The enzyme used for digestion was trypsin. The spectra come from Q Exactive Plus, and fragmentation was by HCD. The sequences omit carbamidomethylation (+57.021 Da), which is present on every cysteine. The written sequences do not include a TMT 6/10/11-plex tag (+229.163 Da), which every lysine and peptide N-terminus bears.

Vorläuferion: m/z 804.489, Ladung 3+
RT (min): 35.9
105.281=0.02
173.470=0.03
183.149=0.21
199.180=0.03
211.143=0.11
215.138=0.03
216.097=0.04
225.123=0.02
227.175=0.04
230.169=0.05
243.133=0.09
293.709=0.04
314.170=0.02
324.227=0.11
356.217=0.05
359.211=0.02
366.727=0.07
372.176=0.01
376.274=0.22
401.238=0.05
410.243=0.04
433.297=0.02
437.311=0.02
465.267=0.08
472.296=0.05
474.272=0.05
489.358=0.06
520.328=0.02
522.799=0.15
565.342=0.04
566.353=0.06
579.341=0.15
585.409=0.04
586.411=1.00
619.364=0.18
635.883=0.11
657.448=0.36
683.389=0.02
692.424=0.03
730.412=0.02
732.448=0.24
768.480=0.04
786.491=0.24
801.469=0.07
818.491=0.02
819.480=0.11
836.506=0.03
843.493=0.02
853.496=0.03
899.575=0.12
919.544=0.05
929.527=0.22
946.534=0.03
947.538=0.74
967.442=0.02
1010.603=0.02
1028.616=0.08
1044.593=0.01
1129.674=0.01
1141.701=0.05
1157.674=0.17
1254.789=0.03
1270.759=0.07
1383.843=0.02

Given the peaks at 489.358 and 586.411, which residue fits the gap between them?
Gap: 97.053 | Match: proline (P) | Residue mass: 97.053

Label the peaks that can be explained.
376.27: y1 +K
489.36: y2 +I
586.41: y3 +P
293.71: y3++
657.45: y4 +A
786.49: y5 +E
899.58: y6 +L
1028.62: y7 +E
1141.70: y8 +L
1254.79: y9 +L
359.21: b1 +E
472.30: b2 +I
619.36: b3 +F
732.45: b4 +I
819.48: b5 +S
947.54: b6 +Q
1044.59: b7 +P
1157.67: b8 +I
1270.76: b9 +L
1383.84: b10 +L
768.48: y5-H2O
1010.60: y7-H2O
801.47: b5-H2O
929.53: b6-H2O
919.54: a6
1129.67: a8
183.15: int PI-CO
199.18: int IL-CO
211.14: int PI
215.14: int LE-CO
216.10: int SQ
225.12: int LE-H2O
227.18: int IL
243.13: int LE
314.17: int LEA
324.23: int PIL
356.22: int LLE
372.18: int ELE
437.31: int PILL
566.35: int PILLE
230.17: whole tag

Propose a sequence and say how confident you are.
EIFISQPILLELEAPIK, probability 99%

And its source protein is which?
Serine/threonine-protein phosphatase (CTHT_0069360, G0SHA9, Chaetomium thermophilum), residues 44 to 60.

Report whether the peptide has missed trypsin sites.
There are none.